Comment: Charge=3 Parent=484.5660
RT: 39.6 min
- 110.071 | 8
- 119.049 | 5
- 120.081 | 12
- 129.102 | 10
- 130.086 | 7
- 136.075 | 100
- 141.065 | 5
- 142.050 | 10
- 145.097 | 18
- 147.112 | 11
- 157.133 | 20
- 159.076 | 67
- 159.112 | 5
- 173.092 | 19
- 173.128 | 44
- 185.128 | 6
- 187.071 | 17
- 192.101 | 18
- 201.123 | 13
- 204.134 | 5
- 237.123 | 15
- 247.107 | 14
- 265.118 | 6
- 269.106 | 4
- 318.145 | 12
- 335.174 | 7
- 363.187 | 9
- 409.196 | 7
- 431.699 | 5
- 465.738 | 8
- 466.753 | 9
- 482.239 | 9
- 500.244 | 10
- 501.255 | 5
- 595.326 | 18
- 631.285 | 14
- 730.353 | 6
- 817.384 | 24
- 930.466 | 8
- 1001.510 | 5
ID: N[Deamidated]AYTALSVMHSEK - 0.95
Modified residues: deamidation on N1 | Elemental formula: C62H98N16O22S | Theoretical neutral mass: 1450.6762 Da | Precursor mass error: -0.0 ppm | Explained intensity: 80% | Cleavages seen: 9 of 12 | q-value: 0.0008 | Observed mass: 1450.676 Da
Peak annotations:
- immonium H, 110.071
- y1-H2O+, 129.102
- y1-NH3+, 130.086
- immonium Y, 136.075
- y1+, 147.112
- internal AL-CO, 157.133
- a2+, 159.076
- y3-H2O++, 173.092
- internal LS-CO, 173.128
- internal AL, 185.128
- b2+, 187.071
- internal LS, 201.123
- internal YT-CO, 237.123
- internal YT-H2O, 247.107
- internal YT, 265.118
- internal MH, 269.106
- internal SVM, 318.145
- y3+, 363.187
- y7++, 409.196
- y8++, 465.738
- y4-H2O+, 482.239
- y4+, 500.244
- y9++, 501.255
- y5+, 631.285
- y6+, 730.353
- y7+, 817.384
- y8+, 930.466
- y9+, 1001.510

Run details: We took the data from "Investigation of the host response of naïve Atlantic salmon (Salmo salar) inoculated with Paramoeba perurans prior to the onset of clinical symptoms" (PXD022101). Material from Salmo salar was analysed. Experimental condition: material: blood serum. Digestion: trypsin. Instrument and fragmentation method: Q Exactive, HCD.